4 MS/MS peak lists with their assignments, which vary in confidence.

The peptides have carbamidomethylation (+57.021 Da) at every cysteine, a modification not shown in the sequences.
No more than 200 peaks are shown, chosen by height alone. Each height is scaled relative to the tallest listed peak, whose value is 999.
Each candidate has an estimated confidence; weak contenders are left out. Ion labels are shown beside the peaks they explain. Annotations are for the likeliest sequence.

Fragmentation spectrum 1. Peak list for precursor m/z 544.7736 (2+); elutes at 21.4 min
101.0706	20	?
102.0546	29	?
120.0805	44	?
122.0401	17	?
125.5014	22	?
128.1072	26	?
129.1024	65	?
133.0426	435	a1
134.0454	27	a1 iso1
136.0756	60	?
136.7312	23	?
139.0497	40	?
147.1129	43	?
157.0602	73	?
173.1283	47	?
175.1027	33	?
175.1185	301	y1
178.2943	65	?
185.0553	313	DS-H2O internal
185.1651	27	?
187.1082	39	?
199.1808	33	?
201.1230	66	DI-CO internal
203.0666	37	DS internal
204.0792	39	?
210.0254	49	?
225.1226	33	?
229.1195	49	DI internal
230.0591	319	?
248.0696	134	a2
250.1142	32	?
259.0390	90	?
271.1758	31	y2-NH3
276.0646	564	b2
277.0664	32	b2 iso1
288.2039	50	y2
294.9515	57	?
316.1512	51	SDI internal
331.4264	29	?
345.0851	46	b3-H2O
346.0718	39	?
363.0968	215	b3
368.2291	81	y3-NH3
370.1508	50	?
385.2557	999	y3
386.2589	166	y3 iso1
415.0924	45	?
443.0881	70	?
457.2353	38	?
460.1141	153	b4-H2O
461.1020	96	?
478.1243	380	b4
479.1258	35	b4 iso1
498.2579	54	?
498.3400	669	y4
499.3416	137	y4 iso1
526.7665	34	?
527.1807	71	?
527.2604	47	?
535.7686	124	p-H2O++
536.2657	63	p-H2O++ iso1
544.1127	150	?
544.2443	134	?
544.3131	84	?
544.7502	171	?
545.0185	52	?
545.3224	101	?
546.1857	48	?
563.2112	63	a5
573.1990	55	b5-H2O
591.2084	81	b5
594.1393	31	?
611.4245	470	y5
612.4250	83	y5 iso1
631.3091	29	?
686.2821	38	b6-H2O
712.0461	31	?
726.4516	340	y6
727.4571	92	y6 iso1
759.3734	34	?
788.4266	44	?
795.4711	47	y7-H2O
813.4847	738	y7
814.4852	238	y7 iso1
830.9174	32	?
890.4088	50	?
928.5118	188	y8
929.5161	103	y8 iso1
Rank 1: CDSDILPLR, firm
PTMs: only the fixed ones
Mass error: -0.5 ppm
Order taken from the database: none

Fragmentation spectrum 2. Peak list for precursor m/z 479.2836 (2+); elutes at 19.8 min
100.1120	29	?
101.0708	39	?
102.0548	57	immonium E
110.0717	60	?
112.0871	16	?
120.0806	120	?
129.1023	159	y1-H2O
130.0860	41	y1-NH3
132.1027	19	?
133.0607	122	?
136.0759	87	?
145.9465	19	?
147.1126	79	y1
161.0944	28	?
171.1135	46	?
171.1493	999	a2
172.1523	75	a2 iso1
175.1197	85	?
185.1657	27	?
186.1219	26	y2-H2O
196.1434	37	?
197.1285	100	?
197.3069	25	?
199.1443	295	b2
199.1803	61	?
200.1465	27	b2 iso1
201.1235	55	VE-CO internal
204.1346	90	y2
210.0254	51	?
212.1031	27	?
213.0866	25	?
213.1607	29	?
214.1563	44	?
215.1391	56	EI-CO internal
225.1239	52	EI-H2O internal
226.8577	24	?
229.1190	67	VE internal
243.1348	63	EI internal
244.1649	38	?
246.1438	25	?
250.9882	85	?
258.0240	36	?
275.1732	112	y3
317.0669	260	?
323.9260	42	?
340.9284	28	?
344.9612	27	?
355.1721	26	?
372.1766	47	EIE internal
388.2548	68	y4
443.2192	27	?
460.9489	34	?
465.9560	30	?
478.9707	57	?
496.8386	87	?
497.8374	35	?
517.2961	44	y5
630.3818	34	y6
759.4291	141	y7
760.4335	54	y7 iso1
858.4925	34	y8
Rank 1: VVEIELAGK, firm
PTMs: none
Mass error: -1.7 ppm
Order taken from the database: none

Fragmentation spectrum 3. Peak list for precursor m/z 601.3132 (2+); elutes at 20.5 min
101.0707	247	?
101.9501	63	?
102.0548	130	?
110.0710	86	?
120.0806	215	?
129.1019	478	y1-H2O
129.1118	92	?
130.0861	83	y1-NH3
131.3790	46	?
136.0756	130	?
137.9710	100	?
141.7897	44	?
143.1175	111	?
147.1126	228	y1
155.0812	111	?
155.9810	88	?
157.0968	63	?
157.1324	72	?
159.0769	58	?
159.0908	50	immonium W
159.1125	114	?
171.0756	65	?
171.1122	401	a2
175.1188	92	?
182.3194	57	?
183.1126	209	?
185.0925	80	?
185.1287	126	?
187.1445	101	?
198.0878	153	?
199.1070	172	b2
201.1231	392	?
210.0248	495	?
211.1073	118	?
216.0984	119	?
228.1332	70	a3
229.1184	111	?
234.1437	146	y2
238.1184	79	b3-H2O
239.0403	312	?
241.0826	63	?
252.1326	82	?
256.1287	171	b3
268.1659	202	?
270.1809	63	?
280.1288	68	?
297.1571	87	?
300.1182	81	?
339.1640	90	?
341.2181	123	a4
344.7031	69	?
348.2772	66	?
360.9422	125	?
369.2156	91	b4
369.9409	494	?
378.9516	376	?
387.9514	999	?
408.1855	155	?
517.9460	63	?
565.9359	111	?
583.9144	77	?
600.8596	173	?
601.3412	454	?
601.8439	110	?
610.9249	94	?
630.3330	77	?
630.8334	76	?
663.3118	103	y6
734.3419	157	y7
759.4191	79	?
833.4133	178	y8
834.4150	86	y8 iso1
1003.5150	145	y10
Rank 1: TPGLVAGDAWSK, firm
PTMs: none
Mass error: -1.7 ppm
Order taken from the database: T1-P2, G7-W10

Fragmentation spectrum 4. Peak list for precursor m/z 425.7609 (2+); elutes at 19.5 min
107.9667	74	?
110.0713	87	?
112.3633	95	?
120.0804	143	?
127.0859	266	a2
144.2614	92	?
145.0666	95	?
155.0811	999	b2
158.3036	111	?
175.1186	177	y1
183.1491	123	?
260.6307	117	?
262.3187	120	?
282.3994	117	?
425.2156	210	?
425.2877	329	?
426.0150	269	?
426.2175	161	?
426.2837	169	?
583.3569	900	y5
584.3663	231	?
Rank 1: GPIPLPTR, tentative

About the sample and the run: Digestion enzyme: trypsin. Spectra were acquired on Orbitrap Fusion Lumos.